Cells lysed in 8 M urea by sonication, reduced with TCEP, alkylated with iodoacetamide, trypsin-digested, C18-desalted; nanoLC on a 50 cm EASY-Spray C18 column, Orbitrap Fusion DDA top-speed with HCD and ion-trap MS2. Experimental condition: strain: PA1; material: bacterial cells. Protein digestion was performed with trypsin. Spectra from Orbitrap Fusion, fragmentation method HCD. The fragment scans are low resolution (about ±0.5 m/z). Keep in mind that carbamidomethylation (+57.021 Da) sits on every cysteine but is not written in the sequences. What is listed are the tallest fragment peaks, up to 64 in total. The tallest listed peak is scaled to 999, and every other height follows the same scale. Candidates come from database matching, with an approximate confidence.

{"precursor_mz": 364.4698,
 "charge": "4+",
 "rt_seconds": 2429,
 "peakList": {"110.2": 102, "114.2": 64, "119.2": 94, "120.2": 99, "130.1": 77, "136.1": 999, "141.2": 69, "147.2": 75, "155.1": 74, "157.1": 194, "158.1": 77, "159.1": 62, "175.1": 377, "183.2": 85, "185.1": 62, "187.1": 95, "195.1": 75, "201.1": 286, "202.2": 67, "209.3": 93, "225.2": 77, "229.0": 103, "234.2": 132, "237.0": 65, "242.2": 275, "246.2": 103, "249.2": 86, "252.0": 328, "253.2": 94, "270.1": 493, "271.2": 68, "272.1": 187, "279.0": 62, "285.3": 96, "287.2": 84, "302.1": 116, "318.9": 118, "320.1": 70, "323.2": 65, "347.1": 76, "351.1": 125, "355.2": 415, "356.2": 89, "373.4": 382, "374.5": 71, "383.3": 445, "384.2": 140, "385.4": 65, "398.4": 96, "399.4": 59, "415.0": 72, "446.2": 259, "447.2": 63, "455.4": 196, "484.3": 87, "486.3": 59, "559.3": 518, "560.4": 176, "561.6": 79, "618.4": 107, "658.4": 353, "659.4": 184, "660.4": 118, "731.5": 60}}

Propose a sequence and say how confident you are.
RLIYGGHVISLAR
Certainty: almost certain

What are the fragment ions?
  110.2 Imm-H
  136.1 Imm-Y
  157.1 y1-H2O
  175.1 y1
  242.2 a2
  246.2 y2
  270.1 b2
  302.1 b5²⁺
  355.2 a3
  383.3 b3
  384.2 b3 M+1
  398.4 y7²⁺
  446.2 y4
  447.2 y4 M+1
  455.4 y9²⁺
  559.3 y5
  560.4 y5 M+1
  658.4 y6
  659.4 y6 M+1

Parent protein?
MaoC family dehydratase (KEC54_21300, A0AAX3WCD1), residues 245 to 257; it is shared, with other genes numbering 2.

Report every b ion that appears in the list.
b2, b3 and b5.

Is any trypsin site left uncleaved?
Missed sites: 1, after R1.